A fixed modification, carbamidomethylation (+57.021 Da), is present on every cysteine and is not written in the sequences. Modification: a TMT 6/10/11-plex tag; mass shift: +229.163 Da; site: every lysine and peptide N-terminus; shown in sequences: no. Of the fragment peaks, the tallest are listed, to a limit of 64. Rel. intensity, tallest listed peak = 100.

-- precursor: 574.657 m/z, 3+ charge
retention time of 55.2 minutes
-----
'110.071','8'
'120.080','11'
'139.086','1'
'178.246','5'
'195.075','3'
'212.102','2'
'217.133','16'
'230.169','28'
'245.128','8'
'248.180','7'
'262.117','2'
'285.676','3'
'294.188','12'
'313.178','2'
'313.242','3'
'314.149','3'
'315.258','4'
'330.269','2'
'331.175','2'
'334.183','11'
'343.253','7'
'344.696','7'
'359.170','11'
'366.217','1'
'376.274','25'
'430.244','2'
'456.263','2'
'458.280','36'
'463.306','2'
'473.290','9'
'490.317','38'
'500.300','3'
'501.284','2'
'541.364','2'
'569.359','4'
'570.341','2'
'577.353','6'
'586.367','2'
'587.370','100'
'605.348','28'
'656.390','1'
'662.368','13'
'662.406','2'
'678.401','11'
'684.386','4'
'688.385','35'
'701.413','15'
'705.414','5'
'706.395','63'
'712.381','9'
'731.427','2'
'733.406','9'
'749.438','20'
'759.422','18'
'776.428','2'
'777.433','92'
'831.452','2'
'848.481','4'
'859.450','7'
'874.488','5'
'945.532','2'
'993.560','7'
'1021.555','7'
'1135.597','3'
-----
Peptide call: IN(deam)FTAPFNPNK (confident)
Formula: C75[13C]8H126N16[15N]2O21; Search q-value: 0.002; Protein: Metabotropic glutamate receptor 3 (Grm3, Q9QYS2); Protein's organism: Mus musculus
Ions assigned: 120.080 is F immonium, 212.102 is int(NP), 217.133 is int(PF-CO), 230.169 is whole tag, 245.128 is int(PF), 262.117 is int(FN), 285.676 is y3-NH3²⁺, 294.188 is y3²⁺, 315.258 is a1, 343.253 is b1, 359.170 is int(PFN), 376.274 is y1, 458.280 is b2, 490.317 is y2, 569.359 is y3-H2O, 570.341 is y3-NH3, 577.353 is a3, 587.370 is y3, 605.348 is b3, 678.401 is a4, 684.386 is y4-NH3, 688.385 is b4-H2O, 701.413 is y4, 706.395 is b4, 749.438 is a5, 759.422 is b5-H2O, 777.433 is b5, 831.452 is y5-NH3, 848.481 is y5, 874.488 is b6, 945.532 is y6, 993.560 is a7, 1021.555 is b7, 1135.597 is b8

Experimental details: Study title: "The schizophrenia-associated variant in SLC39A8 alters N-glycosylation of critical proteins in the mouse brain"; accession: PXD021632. Source organism: Mus musculus. Cortex lysed in SDS, S-trap tryptic digestion, N-glycopeptide enrichment by HILIC and multi-lectin (ConA, WGA, RCA120), PNGase F deglycosylation, TMT 10-plex labelling, high-pH fractionation into 15 fractions, Orbitrap Fusion Lumos LC-MS/MS. Recorded for this sample: material: cerebral cortex; time: adult; extract: N-glycopeptides (HILIC and multi-lectin enrichment, PNGase F deglycosylated); fraction: 14. The digesting enzyme was trypsin. Tandem mass spectra were obtained on Orbitrap Fusion Lumos by means of HCD fragmentation.